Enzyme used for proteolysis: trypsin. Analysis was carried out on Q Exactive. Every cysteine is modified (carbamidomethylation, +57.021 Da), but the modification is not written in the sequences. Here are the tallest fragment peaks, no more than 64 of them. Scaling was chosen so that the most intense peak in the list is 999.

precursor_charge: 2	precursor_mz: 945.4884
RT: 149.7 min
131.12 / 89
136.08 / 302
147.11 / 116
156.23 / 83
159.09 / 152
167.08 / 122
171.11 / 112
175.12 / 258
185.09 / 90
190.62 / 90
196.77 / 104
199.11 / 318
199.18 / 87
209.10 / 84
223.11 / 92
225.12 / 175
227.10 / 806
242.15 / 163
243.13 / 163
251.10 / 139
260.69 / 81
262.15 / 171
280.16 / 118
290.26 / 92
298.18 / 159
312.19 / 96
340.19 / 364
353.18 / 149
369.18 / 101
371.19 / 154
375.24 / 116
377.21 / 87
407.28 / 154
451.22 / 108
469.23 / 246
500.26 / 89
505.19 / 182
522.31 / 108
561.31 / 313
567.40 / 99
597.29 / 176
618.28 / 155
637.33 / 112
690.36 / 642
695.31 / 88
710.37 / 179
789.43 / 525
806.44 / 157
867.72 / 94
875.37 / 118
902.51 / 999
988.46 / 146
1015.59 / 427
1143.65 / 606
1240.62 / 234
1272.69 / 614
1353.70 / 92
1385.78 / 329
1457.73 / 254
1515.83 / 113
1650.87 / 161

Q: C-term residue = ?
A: Arginine, i.e. R.

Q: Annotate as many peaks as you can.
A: [(902.51, "y7"), (227.10, "internal PE"), (690.36, "y5"), (1272.69, "y10"), (1143.65, "y9"), (789.43, "y6"), (1015.59, "y8"), (340.19, "internal PEL"), (1385.78, "y11"), (199.11, "internal PE-CO"), (561.31, "y4"), (136.08, "Imm-Y"), (175.12, "y1"), (469.23, "internal PELE"), (505.19, "b4"), (710.37, "internal PELEQI"), (597.29, "internal PELEQ"), (225.12, "internal EL-H2O"), (262.15, "y2"), (242.15, "internal QI"), (243.13, "internal EL"), (806.44, "y13 2+"), (618.28, "b5"), (371.19, "internal LEQ"), (159.09, "Imm-W"), (353.18, "internal LEQ-H2O"), (988.46, "b8"), (251.10, "a2"), (875.37, "b7"), (375.24, "y3")]

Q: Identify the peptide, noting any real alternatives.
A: YDPELEQILVEWISR [near certain, 99%]